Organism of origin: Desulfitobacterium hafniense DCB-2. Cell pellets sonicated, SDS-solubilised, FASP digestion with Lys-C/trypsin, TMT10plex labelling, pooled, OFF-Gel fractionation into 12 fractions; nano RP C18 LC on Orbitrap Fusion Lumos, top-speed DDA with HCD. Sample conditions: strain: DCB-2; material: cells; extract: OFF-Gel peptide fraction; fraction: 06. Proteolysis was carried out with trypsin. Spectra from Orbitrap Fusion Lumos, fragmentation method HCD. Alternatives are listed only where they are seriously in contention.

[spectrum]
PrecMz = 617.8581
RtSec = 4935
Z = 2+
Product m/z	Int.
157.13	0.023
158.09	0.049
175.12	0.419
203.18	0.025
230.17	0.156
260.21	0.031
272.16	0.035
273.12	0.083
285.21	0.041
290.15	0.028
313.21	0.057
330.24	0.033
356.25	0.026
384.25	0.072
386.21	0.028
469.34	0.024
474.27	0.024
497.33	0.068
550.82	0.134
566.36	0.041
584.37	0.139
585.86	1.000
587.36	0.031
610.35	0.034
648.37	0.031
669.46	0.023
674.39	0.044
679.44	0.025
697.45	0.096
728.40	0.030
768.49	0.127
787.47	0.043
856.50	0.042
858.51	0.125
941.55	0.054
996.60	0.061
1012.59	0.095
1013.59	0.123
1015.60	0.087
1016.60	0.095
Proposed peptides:
* [TMT6plex]-M[Oxidation]ALSLAIDR (confidence 99%)
Modifications: a TMT 6/10/11-plex tag on the N-terminus and oxidation on M1 | Chemical formula: C50[13C]4H96N13[15N]O16S | Calculated monoisotopic mass: 1233.6954 Da | Mass error: +5.1 ppm | Matched intensity: 72% | Backbone bonds with an ion: 7 of 8 | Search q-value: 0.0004 | Source protein: Extracellular solute-binding protein family 5 (Dhaf_3016, B8FZX8) | Order not fixed by the main ion series: A6-I7
Fragment matches: 158.09 [y1-NH3], 175.12 [y1], 230.17 [intact tag], 272.16 [internal ALS], 273.12 [y2-NH3], 290.15 [y2], 384.25 [b2-CH4SO], 386.21 [y3-NH3], 474.27 [y4], 497.33 [b3-CH4SO], 584.37 [b4-CH4SO], 585.86 [p-CH4SO 2+], 587.36 [y5], 648.37 [b4], 674.39 [y6], 697.45 [b5-CH4SO], 768.49 [b6-CH4SO], 787.47 [y7], 858.51 [y8], 996.60 [b8-CH4SO]